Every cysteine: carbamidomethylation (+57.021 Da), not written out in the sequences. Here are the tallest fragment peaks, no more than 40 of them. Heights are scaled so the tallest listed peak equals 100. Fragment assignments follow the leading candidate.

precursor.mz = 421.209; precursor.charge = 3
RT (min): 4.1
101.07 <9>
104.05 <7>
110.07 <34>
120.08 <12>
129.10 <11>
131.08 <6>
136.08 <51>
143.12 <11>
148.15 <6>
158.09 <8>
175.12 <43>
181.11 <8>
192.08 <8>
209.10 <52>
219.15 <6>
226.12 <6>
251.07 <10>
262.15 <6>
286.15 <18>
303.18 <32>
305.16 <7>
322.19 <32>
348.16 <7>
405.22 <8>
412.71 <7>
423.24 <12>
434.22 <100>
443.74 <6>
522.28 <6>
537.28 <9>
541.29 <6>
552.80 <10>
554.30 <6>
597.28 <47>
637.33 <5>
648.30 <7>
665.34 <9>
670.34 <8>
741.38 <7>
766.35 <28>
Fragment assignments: 434.22 (y3) | 209.10 (b2) | 136.08 (imm(Y)) | 597.28 (y4) | 175.12 (y1) | 110.07 (imm(H)) | 303.18 (y2) | 322.19 (b3) | 286.15 (y2-NH3) | 423.24 (b4) | 665.34 (b6) | 101.07 (imm(Q)) | 537.28 (b5) | 181.11 (a2) | 158.09 (y1-NH3) | 405.22 (b4-H2O) | 648.30 (b6-NH3) | 104.05 (imm(M))
Peptide: AHLTNQYMQR
Probability correct: 99%
Calculated mass: 1260.6033 Da
Backbone bonds with an ion: 8 of 9
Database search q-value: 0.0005
Measured neutral mass: 1260.605 Da
Order not fixed by the main ion series: A1-H2

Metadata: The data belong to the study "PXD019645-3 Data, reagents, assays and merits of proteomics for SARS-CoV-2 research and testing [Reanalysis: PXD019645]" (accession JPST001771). Experimental condition: material: cells. Proteolysis: trypsin. Note that the instrument was Orbitrap Fusion Lumos.